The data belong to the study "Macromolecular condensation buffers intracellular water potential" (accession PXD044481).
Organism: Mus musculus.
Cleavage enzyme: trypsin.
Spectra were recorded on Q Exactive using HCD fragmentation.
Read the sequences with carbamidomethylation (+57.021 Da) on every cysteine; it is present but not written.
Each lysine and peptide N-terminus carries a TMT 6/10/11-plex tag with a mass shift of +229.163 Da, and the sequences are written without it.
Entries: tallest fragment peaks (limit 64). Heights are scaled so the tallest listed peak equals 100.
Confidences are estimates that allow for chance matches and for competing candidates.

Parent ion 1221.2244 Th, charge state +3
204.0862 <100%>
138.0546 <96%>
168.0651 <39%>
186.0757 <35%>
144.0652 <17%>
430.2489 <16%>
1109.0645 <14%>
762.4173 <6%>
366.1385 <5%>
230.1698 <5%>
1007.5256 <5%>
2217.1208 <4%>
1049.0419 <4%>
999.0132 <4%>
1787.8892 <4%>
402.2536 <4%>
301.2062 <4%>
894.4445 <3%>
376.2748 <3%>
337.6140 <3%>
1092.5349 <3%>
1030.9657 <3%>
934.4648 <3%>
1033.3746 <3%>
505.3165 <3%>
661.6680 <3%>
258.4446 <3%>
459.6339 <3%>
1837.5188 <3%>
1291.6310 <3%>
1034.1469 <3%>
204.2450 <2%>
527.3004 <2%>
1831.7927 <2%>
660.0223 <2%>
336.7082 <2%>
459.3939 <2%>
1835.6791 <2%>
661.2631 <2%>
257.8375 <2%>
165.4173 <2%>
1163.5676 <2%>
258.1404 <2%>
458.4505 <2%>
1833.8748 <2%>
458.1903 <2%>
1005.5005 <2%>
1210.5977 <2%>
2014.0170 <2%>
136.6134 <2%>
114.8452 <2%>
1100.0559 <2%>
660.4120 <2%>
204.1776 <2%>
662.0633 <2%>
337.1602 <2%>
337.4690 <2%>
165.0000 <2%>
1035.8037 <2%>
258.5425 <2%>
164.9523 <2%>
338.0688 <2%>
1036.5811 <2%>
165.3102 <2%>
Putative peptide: AEPPLNASAGDQEEK carrying about 1648 Da of N-glycan of unsettled composition, probable, 90%
Observed mass: 3660.651 Da
Peak identities:
138.0546 HexNAc fragment
144.0652 HexNAc fragment
168.0651 HexNAc-2H2O
186.0757 HexNAc-H2O
204.0862 HexNAc
230.1698 tag ion
301.2062 b(1)
366.1385 HexHexNAc
376.2748 y(1)
402.2536 a(2)
430.2489 b(2)
505.3165 y(2)
527.3004 b(3)
762.4173 y(4)
934.4648 y(6)
1005.5005 y(7)
1007.5256 Y0++
1092.5349 y(8)
1109.0645 Y1++
1163.5676 y(9)
1210.5977 Y2++
1291.6310 Y3++
2217.1208 Y1